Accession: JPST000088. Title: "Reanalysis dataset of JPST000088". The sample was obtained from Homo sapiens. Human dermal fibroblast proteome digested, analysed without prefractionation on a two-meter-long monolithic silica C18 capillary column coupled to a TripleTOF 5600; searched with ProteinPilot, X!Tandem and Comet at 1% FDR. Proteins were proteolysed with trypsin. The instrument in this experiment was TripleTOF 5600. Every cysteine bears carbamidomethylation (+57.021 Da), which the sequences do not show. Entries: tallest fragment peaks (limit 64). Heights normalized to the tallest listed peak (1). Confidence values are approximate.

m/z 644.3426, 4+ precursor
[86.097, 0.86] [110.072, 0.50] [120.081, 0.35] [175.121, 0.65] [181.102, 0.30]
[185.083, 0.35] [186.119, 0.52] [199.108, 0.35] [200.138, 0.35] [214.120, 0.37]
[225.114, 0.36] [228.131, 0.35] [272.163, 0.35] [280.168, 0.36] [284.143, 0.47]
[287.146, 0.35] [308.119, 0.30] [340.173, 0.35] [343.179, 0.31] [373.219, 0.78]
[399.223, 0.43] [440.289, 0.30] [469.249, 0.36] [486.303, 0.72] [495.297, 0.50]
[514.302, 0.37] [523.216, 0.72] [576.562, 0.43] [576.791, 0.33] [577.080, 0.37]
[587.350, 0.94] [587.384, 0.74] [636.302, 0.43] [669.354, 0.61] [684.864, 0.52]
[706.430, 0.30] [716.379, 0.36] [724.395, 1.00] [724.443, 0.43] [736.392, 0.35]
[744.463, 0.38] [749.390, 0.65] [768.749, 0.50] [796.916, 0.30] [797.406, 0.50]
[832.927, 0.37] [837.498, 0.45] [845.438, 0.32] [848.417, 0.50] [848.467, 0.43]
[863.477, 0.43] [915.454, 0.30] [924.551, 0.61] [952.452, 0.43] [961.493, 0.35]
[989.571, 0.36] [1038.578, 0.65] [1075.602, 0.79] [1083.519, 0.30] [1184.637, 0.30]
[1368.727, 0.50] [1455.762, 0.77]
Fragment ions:
m/z 86.10: L/I immonium
m/z 110.07: H immonium
m/z 175.12: y1
m/z 272.16: b3
m/z 373.22: y3
m/z 486.30: y4
m/z 576.56: y21^4
m/z 587.35: y5
m/z 669.35: y18^3
m/z 684.86: y12^2
m/z 796.92: y14^2
m/z 837.50: y7
m/z 924.55: y8
m/z 1038.58: y9
m/z 1368.73: y12
m/z 1455.76: y13
Proposed sequence: LGTPSLTLQAHSCGINSLHTLPTR (fairly high)
Formula: C110H184N34O35S; Calculated monoisotopic mass: 2573.3384 Da; Share of listed intensity explained: 33%; Source protein: tRNA (34-2'-O)-methyltransferase regulator WDR6 (WDR6, Q9NNW5); Position in protein: 969-992; Protein's organism: Homo sapiens; Precursor neutral mass: 2573.341 Da